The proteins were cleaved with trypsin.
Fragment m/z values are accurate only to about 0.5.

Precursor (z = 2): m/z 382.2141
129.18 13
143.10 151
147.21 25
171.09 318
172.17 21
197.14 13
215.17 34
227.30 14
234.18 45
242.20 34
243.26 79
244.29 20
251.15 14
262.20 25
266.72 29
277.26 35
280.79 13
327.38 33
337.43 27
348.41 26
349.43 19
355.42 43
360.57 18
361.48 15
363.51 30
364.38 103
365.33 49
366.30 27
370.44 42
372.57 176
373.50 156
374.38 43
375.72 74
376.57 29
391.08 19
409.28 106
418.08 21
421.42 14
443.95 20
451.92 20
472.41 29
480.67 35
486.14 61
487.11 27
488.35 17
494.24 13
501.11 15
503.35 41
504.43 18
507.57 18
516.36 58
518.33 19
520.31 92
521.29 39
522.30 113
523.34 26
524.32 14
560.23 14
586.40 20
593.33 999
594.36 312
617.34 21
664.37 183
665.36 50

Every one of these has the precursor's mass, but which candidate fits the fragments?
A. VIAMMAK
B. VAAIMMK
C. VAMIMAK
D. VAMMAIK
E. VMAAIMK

Choose B, VAAIMMK. Matches among the b and y ions: 5 for A, 10 for B, 6 for C, 6 for D and 7 for E.

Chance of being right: 0.99
Peak assignments: 143.10 (a2), 147.21 (y1), 171.09 (b2), 242.20 (b3), 409.28 (y3), 522.30 (y4), 523.34 (y4 iso1), 593.33 (y5), 594.36 (y5 iso1), 617.34 (b6), 664.37 (y6), 665.36 (y6 iso1)